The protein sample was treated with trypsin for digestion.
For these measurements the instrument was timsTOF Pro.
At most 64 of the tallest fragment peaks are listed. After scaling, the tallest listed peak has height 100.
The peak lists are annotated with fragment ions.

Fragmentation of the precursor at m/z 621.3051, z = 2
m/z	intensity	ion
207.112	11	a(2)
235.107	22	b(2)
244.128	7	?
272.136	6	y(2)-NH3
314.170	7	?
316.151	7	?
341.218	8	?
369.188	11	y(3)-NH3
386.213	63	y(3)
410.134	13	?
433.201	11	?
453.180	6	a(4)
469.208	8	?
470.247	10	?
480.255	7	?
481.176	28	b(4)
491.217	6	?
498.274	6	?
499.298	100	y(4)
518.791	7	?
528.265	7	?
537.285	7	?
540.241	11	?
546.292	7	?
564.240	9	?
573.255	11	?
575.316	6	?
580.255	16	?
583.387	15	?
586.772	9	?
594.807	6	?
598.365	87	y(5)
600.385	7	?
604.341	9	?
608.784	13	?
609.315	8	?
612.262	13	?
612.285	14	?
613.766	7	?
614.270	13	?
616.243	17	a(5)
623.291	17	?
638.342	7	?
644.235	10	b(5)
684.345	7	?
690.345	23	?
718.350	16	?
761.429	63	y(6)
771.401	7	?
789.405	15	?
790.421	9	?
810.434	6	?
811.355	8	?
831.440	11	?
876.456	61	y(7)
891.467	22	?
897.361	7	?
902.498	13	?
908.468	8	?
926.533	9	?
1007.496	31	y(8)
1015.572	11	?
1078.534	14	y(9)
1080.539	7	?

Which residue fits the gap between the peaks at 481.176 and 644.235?
Gap of 163.059 observed, consistent with residue mass 163.063 for tyrosine (Y).

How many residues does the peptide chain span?
Its length is 10 residues.

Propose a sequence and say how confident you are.
YAMDYVLPNR
Estimated confidence: almost certain

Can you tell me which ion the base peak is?
The ion at m/z 499.298 is y(4), corresponding to the last 4 residues (LPNR), charge 1+.

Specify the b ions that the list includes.
b2, b4 and b5.

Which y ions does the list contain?
y3, y4, y5, y6, y7, y8 and y9.

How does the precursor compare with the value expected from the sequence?
The m/z calculates to 621.3028, so the error is +3.7 ppm.